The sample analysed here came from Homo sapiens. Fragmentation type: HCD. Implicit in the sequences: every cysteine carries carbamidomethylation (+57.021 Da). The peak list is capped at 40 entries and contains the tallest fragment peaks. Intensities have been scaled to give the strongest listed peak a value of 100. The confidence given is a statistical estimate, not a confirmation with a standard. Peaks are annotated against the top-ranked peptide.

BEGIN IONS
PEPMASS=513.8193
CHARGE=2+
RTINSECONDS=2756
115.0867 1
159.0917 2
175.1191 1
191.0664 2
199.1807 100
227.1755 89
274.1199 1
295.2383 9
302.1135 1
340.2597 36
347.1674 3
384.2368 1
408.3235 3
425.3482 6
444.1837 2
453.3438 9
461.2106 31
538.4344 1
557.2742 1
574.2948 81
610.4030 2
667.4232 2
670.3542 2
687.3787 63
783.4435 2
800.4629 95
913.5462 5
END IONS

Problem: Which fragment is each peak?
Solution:
ion	m/z
y2	191.07
y3	347.17
y4	461.21
y5	574.29
y6	687.38
y7	800.46
y8	913.55
b2	227.18
b3	340.26
b4	453.34
y4-NH3	444.18
y6-NH3	670.35
y7-NH3	783.44
a2	199.18
a4	425.35
internal LNR	384.24

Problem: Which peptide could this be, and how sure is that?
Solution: LLLLLNRGD, 99%

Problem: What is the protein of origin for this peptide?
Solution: NCK-interacting protein with SH3 domain (NCKIPSD, Q9NZQ3), residues 590 to 598.

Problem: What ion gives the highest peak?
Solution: Ion a2 is the peak at m/z 199.1807: the first 2 residues (LL), charge 1+, minus CO.